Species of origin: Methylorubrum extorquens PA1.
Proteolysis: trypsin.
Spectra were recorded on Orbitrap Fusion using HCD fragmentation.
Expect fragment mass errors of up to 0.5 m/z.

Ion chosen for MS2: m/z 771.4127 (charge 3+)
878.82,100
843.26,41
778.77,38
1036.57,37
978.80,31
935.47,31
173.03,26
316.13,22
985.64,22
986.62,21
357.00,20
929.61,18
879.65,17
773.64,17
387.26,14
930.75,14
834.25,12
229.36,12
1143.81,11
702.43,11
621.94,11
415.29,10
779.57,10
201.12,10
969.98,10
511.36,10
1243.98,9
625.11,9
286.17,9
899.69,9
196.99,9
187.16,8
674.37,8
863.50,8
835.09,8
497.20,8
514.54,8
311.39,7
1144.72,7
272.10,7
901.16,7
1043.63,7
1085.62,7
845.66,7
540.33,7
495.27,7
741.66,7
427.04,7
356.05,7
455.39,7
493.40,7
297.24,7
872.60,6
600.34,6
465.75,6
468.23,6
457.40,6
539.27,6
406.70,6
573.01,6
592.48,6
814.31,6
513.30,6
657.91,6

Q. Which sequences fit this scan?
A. AGLDSLAEGQQVTLGVVEGQKGR, probability 99%

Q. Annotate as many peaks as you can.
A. 387.26 (y7++) | 415.29 (y12+++) | 621.94 (y12++) | 674.37 (y6) | 773.64 (y7) | 778.77 (y15++) | 814.31 (b9) | 834.25 (y16-H2O++) | 843.26 (y16++) | 872.60 (y8) | 878.82 (y17++) | 929.61 (y9) | 935.47 (y18++) | 969.98 (y19-H2O++ or y19-NH3++) | 978.80 (y19++) | 1143.81 (y11) | 1144.72 (y11 iso1)

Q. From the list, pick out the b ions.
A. b9.

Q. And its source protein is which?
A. Putative transcriptional regulator, cold shock protein (TK0001_2794, A0A1P8QSU0), residues 248 to 270 (not unique: other genes encoding it, 1).

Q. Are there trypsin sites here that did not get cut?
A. The sequence shows 1: after K21.